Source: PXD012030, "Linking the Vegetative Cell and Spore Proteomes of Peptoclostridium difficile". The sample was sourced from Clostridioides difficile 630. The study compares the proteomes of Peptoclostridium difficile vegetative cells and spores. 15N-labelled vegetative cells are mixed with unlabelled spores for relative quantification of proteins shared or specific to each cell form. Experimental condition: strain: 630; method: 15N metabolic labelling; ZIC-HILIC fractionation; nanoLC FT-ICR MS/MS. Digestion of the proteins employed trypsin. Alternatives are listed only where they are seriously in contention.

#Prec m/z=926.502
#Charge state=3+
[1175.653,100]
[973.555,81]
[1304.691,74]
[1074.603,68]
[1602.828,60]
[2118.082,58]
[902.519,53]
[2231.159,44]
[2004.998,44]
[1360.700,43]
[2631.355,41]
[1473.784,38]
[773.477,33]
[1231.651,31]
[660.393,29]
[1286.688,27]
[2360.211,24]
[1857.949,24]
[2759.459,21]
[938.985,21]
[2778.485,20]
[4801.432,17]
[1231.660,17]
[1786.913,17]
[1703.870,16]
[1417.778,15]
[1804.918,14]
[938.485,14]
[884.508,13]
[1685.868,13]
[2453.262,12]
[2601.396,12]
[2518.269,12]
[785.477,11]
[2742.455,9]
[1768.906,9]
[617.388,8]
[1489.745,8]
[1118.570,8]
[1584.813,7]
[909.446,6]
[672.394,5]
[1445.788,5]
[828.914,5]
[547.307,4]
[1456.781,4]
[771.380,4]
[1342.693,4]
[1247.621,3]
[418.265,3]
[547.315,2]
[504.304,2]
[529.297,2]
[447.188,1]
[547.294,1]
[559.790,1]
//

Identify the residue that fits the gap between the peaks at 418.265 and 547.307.
Delta = 129.042; match: glutamate (E) (residue mass 129.043).

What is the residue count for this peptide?
25 residues in total.

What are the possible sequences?
* LPIHRPAPAYDELETTAEILETGIK, firm

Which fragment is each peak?
418.265 -> y4, 447.188 -> internal PAYD, 504.304 -> internal PIHR, 529.297 -> y5-H2O, 547.307 -> y5, 617.388 -> b5, 660.393 -> y6, 672.394 -> internal PIHRPA, 773.477 -> y7, 785.477 -> b7, 884.508 -> y8-H2O, 902.519 -> y8, 938.485 -> b17 2+, 938.985 -> b17 2+ 13C, 973.555 -> y9, 1074.603 -> y10, 1175.653 -> y11, 1231.660 -> b11, 1286.688 -> y12-H2O, 1304.691 -> y12, 1342.693 -> b12-H2O, 1360.700 -> b12, 1417.778 -> y13, 1445.788 -> a13, 1473.784 -> b13, 1584.813 -> b14-H2O, 1602.828 -> b14, 1685.868 -> b15-H2O, 1703.870 -> b15, 1786.913 -> b16-H2O, 1804.918 -> b16, 1857.949 -> b17-H2O, 2004.998 -> b18, 2118.082 -> b19, 2231.159 -> b20, 2360.211 -> b21, 2518.269 -> b23, 2631.355 -> b24

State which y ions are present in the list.
y4, y5, y6, y7, y8, y9, y10, y11, y12 and y13.